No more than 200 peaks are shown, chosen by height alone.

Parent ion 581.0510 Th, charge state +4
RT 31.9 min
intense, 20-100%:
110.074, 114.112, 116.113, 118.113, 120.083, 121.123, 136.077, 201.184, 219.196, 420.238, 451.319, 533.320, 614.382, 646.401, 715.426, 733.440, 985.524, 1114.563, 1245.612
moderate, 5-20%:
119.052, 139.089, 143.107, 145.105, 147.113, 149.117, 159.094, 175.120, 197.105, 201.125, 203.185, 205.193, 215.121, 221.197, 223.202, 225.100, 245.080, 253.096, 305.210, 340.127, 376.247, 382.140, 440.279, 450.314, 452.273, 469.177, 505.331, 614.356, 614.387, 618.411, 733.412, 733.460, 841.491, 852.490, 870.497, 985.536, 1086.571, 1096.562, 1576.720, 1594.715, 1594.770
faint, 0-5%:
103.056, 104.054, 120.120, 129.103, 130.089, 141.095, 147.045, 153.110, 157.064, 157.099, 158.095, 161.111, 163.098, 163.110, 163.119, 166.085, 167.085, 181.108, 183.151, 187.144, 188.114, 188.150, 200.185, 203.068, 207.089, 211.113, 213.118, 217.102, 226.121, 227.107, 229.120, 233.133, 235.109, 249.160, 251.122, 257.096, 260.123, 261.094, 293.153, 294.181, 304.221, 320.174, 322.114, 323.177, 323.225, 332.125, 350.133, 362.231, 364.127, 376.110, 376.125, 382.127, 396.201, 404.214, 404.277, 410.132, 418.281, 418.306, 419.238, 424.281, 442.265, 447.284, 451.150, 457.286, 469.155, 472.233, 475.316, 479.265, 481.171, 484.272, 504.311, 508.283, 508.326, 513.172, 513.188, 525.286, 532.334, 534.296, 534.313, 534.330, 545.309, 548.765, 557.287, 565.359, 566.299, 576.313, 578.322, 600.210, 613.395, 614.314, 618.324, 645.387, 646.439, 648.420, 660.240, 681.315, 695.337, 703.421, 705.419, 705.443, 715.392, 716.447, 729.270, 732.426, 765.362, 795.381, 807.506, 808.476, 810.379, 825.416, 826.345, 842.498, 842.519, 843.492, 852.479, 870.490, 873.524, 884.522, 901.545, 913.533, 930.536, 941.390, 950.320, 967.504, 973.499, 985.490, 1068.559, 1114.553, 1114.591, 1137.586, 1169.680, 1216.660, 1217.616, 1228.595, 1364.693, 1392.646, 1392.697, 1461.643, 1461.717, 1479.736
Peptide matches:
- (itraq8)-DLISHDEMFSDIYK(itraq8), near certain, 99%
Elemental formula: C90[13C]14H161N23[15N]2O32S; Theoretical neutral mass: 2320.1871 Da; Bond coverage: 12 of 13; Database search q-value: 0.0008; Protein's organism: Felis catus; Neutral mass: 2320.175 Da; Order not fixed by the main ion series: S10-D11
Annotation: y1 451.319, y2 614.382, b1 420.238, b2 533.320, b3 646.401, b4 733.440, b5 870.497, b6 985.524, b7 1114.563, b8 1245.612, b9 1392.697, b11 1594.715, b4-H2O 715.426, b5-H2O 852.490, b6-H2O 967.504, b7-H2O 1096.562, b8-H2O++ 614.314, b10-H2O 1461.717, b11-H2O 1576.720, a2 505.331, a3 618.411, a4 705.443, a5 842.498, a7 1086.571, a8 1217.616, int. SH-CO 197.105, int. SD 203.068, int. SH-H2O 207.089, int. SH 225.100, int. DI 229.120, int. FS 235.109, int. SHD-H2O 322.114, int. FSD-H2O 332.125, int. SHD 340.127, int. FSD 350.133, int. MFSD 481.171, int. HDEM 513.172, immonium M 104.054, immonium H 110.074, immonium Y 136.077, whole tag 305.210, reporter ion 114.112, reporter ion 116.113, reporter ion 118.113, reporter ion 120.120

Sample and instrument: Sample source (organism): Felis catus. Conditions of this sample: time: 7 days post-infection. Protease: trypsin. MS used: TripleTOF 5600.